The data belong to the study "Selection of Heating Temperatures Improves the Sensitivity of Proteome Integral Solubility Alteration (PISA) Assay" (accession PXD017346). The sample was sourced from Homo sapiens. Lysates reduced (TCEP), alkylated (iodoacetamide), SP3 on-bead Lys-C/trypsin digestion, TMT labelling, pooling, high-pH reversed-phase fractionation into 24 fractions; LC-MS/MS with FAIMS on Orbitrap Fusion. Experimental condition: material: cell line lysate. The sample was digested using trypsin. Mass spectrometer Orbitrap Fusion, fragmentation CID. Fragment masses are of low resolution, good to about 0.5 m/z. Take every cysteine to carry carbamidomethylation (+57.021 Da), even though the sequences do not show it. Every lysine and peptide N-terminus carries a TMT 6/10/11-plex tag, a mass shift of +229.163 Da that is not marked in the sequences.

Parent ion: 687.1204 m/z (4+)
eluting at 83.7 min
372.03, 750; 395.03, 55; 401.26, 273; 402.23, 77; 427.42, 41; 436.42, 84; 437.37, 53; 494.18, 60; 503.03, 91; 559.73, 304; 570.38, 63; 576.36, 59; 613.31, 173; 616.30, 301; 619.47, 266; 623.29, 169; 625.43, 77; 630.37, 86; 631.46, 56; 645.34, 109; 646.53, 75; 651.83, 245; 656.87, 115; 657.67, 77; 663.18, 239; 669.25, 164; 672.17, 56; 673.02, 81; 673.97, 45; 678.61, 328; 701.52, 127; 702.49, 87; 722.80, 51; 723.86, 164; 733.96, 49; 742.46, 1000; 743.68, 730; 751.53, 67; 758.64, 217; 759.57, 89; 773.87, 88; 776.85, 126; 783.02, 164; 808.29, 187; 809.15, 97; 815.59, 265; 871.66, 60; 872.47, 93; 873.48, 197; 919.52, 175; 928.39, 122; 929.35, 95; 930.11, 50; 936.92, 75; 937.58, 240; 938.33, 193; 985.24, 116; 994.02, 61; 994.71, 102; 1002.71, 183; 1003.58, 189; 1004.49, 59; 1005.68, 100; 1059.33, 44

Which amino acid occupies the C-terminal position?
Arginine, symbol R.

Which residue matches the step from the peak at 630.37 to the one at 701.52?
The gap comes to 71.15. The residue that fits is alanine (A), residue mass 71.04.

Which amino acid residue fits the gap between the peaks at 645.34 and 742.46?
The difference is 97.12, which corresponds to proline (P), residue mass 97.05.

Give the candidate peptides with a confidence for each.
1) LSTVASTDILATVLEEMPPFPER, probability 0.99

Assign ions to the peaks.
401.26 y3 | 645.34 y5 | 742.46 y6 | 372.03 y6 2+ | 873.48 y7 | 758.64 y13 2+ | 630.37 b4 | 701.52 b5 | 751.53 b13 2+ | 808.29 b14 2+ | 872.47 b15 2+ | 1002.71 b17 2+ | 402.23 y3 M+1

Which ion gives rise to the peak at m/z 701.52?
Peak m/z 701.52 -> b5: the first 5 residues (LSTVA), charge 1+.